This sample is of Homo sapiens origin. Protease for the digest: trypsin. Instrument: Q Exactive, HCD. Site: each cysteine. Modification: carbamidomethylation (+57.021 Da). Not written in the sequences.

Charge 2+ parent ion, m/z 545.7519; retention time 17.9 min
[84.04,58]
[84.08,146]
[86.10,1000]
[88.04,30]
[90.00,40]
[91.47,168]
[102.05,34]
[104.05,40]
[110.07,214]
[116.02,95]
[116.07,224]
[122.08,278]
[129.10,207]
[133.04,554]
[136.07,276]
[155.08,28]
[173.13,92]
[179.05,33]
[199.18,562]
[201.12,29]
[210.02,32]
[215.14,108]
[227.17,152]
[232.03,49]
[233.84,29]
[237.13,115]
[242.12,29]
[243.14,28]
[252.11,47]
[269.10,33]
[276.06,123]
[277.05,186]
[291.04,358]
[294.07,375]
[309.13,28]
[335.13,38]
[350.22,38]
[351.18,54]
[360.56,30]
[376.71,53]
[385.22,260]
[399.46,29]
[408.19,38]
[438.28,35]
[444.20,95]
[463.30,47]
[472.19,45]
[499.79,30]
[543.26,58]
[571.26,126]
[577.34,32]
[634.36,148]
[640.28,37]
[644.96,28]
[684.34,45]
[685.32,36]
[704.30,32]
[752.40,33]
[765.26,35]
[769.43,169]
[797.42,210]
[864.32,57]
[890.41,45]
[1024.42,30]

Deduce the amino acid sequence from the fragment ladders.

Neutral mass 1089.489 Da (precursor m/z 545.7519, 2+).

y series from the C-terminal end, starting value H2O + H+ (19.018):
y2 294.07: +275.05 = tentatively C(+57.02) + D, order unknown
y(n) 765.26: +471.19 = a gap (residues unknown)
y(n) 864.32: +99.06 = V
From: last y ion; to: whole peptide (MH+); difference: 226.18 = a mass that would fit L/I + L/I

With a proton (1.007) as the starting point, the b ladder from the N-terminus reads:
b2 227.17: +226.16 = a mass that would fit L/I + L/I
b4 463.30: +236.13 = tentatively H + V, order unknown
b5 577.34: +114.04 = N
b6 634.36: +57.02 = G
b7 797.42: +163.06 = Y
The gap from the last b ion to the whole peptide (MH+, less water) is 275.07, which corresponds to tentatively C(+57.02) + D, order unknown

The complement of y 765.26 lies 137.06 from b 463.30: H

That gives [226.16]VHNGY[275.05]; these steps do not settle the rest.

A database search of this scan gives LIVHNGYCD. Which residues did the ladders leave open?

LI weighs 226.168, for the gap of 226.16.
C(+57.02)D weighs 275.058, for the gap of 275.05.
The peptide's calculated mass is 1089.491 Da.

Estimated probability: 0.99
Explained peaks: L/I immonium = 86.10; D immonium = 88.04; H immonium = 110.07; C(cam) immonium = 133.04; Y immonium = 136.07; a2 = 199.18; b2 = 227.17; VH internal = 237.13; HN internal = 252.11; y2-H2O = 276.06; y2 = 294.07; HNG internal = 309.13; NGY internal = 335.13; IVH internal = 350.22; VHN internal = 351.18; VHNG internal = 408.19; b4 = 463.30; HNGY internal = 472.19; b5 = 577.34; b6 = 634.36; y6 = 765.26; a7 = 769.43; b7 = 797.42; y7 = 864.32